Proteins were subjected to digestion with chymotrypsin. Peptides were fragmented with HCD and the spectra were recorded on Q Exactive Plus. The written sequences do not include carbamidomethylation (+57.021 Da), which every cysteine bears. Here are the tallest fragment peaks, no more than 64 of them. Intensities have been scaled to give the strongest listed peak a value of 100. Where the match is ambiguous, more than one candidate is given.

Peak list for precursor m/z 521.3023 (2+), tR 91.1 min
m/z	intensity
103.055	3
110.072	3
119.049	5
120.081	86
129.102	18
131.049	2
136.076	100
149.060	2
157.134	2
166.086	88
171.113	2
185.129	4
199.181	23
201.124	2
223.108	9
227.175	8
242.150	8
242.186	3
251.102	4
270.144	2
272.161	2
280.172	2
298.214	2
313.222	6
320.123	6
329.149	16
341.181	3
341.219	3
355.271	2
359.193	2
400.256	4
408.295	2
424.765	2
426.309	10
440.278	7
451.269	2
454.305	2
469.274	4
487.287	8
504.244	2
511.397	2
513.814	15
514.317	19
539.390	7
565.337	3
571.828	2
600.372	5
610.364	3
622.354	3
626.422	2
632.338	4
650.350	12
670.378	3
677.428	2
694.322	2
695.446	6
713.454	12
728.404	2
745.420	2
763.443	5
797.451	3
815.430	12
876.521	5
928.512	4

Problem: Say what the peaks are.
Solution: 120.081 [F immonium]; 136.076 [Y immonium]; 157.134 [internal AI-CO]; 166.086 [y1+]; 185.129 [internal AI]; 199.181 [a2+]; 201.124 [internal IS]; 223.108 [internal SY-CO]; 227.175 [b2+]; 242.186 [internal LK]; 251.102 [internal SY]; 272.161 [internal AIS]; 313.222 [internal LKA]; 329.149 [y2+]; 355.271 [b3+]; 359.193 [internal AISS]; 400.256 [internal KAIS]; 408.295 [b4-H2O+]; 426.309 [b4+]; 511.397 [a5+]; 539.390 [b5+]; 626.422 [b6+]; 695.446 [b7-H2O+]; 713.454 [b7+]; 815.430 [y7+]; 876.521 [b8+]; 928.512 [y8+]

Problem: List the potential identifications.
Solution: ILKAISSYF
Estimated probability: 99%

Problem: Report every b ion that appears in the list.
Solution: b2, b3, b4, b5, b6, b7 and b8.

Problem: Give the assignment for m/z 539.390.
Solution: m/z 539.390 is labelled b5+, which refers to the first 5 residues (ILKAI), charge 1+.